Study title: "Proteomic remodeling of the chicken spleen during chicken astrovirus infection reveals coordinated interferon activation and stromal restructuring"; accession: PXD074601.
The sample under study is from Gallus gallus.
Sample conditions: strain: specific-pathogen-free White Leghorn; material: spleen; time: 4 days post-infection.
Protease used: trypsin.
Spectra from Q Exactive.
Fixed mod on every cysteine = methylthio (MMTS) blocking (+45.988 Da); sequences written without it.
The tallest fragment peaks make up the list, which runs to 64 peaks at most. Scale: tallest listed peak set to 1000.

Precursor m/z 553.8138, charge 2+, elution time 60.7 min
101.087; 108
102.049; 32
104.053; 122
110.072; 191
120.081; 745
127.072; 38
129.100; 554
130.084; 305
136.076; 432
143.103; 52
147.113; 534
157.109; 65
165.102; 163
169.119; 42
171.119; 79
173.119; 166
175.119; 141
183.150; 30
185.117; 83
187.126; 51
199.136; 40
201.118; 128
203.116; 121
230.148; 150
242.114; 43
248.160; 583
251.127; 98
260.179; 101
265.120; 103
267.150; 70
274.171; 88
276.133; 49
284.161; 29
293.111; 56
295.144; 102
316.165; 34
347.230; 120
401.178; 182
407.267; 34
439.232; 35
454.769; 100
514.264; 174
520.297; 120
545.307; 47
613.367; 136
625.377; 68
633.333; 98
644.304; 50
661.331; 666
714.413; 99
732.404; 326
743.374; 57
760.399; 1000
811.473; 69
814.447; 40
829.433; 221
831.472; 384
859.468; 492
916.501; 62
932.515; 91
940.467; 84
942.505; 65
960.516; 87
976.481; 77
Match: REDLFVVTK
Confidence: high
Molecular formula: C50H83N13O15 | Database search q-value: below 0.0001 | Measured neutral mass: 1105.613 Da | Order not shown by the fragments: R1-D3
Peaks accounted for:
101.087; 108 [unassigned]
102.049; 32 [unassigned]
104.053; 122 [unassigned]
110.072; 191 [unassigned]
120.081; 745 [Imm-F]
127.072; 38 [unassigned]
129.100; 554 [unassigned]
130.084; 305 [y1-NH3]
136.076; 432 [unassigned]
143.103; 52 [unassigned]
147.113; 534 [y1]
157.109; 65 [unassigned]
165.102; 163 [unassigned]
169.119; 42 [unassigned]
171.119; 79 [unassigned]
173.119; 166 [unassigned]
175.119; 141 [unassigned]
183.150; 30 [unassigned]
185.117; 83 [unassigned]
187.126; 51 [unassigned]
199.136; 40 [unassigned]
201.118; 128 [unassigned]
203.116; 121 [unassigned]
230.148; 150 [y2-H2O]
242.114; 43 [unassigned]
248.160; 583 [y2]
251.127; 98 [unassigned]
260.179; 101 [unassigned]
265.120; 103 [unassigned]
267.150; 70 [unassigned]
274.171; 88 [unassigned]
276.133; 49 [unassigned]
284.161; 29 [unassigned]
293.111; 56 [unassigned]
295.144; 102 [unassigned]
316.165; 34 [unassigned]
347.230; 120 [y3]
401.178; 182 [b3]
407.267; 34 [unassigned]
439.232; 35 [unassigned]
454.769; 100 [unassigned]
514.264; 174 [b4]
520.297; 120 [unassigned]
545.307; 47 [precursor-NH3++]
613.367; 136 [unassigned]
625.377; 68 [unassigned]
633.333; 98 [a5]
644.304; 50 [b5-NH3]
661.331; 666 [b5]
714.413; 99 [unassigned]
732.404; 326 [a6]
743.374; 57 [b6-NH3]
760.399; 1000 [b6]
811.473; 69 [unassigned]
814.447; 40 [unassigned]
829.433; 221 [unassigned]
831.472; 384 [a7]
859.468; 492 [b7]
916.501; 62 [unassigned]
932.515; 91 [y8-H2O]
940.467; 84 [unassigned]
942.505; 65 [b8-H2O]
960.516; 87 [b8]
976.481; 77 [unassigned]